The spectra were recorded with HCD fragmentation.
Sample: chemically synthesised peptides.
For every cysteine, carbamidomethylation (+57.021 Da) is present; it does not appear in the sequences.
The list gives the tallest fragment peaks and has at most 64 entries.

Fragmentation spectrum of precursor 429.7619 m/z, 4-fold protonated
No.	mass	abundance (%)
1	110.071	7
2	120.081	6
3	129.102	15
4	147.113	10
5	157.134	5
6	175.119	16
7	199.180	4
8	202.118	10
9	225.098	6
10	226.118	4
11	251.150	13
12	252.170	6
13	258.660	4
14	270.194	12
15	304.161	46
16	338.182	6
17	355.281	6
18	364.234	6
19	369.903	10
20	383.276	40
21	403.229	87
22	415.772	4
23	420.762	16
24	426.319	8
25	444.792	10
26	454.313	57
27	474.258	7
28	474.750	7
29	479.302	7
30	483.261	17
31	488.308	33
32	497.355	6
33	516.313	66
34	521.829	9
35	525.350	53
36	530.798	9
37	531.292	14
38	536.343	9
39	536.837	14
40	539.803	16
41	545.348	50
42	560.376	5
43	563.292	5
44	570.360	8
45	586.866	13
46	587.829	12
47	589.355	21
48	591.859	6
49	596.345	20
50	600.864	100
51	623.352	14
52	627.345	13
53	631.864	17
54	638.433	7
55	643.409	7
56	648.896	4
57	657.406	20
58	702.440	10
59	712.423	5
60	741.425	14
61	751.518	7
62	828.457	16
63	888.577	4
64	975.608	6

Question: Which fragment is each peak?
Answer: imm. H (110.071), y1 (175.119), y3 2+ (202.118), HS internal (225.098), PQ internal (226.118), LH internal (251.150), y4 2+ (258.660), b2 (270.194), y2 (304.161), LHS internal (338.182), a3 (355.281), LLH internal (364.234), b3 (383.276), y3 (403.229), a4 (426.319), b8 2+ (444.792), b4 (454.313), y8-H2O 2+ (474.258), y8-NH3 2+ (474.750), b9-H2O 2+ (479.302), y8 2+ (483.261), b9 2+ (488.308), a5 (497.355), y4 (516.313), b5 (525.350), y9-H2O 2+ (530.798), y9-NH3 2+ (531.292), b10 2+ (536.837), y9 2+ (539.803), y10-NH3 2+ (587.829), b11-H2O 2+ (591.859), y10 2+ (596.345), b11 2+ (600.864), y11-NH3 2+ (623.352), y5-NH3 (627.345), y11 2+ (631.864), b6 (638.433), b12-NH3 2+ (648.896), b12 2+ (657.406), y6 (741.425), b7 (751.518), y7 (828.457), b8 (888.577), b9 (975.608)

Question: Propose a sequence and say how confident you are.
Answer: RLLAALLHSPQLVER (prob. 0.99)

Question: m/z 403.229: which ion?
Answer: The ion observed at m/z 403.229 is y3. It represents the last 3 residues (VER), charge 1+.

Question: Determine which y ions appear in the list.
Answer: y1, y2, y3, y4, y6, y7, y8, y9, y10 and y11.